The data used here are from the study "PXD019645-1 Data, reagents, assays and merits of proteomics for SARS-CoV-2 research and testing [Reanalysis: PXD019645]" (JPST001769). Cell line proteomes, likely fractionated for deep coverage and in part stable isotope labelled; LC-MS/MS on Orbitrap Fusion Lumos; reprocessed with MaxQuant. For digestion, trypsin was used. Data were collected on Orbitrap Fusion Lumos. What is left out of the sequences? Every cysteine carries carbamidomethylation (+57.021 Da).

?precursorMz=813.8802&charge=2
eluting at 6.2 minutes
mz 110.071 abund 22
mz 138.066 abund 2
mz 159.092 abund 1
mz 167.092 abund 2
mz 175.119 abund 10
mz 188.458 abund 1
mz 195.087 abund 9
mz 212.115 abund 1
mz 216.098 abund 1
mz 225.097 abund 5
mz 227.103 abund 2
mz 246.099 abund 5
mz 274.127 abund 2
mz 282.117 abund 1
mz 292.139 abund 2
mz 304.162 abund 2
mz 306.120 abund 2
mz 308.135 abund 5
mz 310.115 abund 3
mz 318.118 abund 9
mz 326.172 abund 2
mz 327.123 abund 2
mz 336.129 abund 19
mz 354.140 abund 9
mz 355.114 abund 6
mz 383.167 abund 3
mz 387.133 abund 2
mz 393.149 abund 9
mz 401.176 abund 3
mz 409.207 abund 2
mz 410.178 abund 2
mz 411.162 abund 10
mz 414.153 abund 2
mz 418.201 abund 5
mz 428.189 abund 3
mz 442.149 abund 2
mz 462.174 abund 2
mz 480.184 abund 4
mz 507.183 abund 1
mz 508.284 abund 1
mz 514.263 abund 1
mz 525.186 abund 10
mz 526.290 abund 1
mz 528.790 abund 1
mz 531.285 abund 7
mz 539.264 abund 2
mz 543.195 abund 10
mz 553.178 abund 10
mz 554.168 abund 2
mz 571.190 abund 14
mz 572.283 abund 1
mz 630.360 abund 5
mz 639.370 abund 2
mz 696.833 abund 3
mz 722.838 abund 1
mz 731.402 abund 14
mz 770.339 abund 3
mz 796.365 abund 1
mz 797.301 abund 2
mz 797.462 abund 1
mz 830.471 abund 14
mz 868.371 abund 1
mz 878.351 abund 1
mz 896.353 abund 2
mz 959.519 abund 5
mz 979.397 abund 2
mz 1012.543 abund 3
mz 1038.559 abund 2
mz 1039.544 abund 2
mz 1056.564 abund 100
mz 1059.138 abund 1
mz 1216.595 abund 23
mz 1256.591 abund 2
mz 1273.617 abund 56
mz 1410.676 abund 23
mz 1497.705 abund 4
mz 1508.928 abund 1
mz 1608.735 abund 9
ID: ESHGCPEVTVINER
Reliability: 99%
Close rivals: n/a
Molecular formula: C66H107N21O25S; Precursor error: -0.6 ppm; Intensity explained: 81%; Bond coverage: 13 of 13; Observed mass: 1625.746 Da; Residues whose order the peaks leave open: none
Marked peaks: 110.071 [H immonium] | 167.092 [int. HG-CO] | 175.119 [y1] | 195.087 [int. HG] | 225.097 [int. SH] | 227.103 [int. PE] | 282.117 [int. SHG] | 304.162 [y2] | 326.172 [int. PEV] | 336.129 [b3-H2O] | 354.140 [b3] | 383.167 [a4] | 387.133 [int. CPE] | 393.149 [b4-H2O] | 401.176 [y3-NH3] | 411.162 [b4] | 418.201 [y3] | 442.149 [int. SHGC] | 514.263 [y4-NH3] | 528.790 [y9^2+] | 531.285 [y4] | 543.195 [a5] | 553.178 [b5-H2O] | 571.190 [b5] | 630.360 [y5] | 639.370 [int. PEVTVI] | 696.833 [y12-H2O^2+] | 731.402 [y6] | 830.471 [y7] | 878.351 [b8-H2O] | 896.353 [b8] | 959.519 [y8] | 979.397 [b9-H2O] | 1038.559 [y9-H2O] | 1039.544 [y9-NH3] | 1056.564 [y9] | 1216.595 [y10] | 1256.591 [y11-NH3] | 1273.617 [y11] | 1410.676 [y12] | 1497.705 [y13]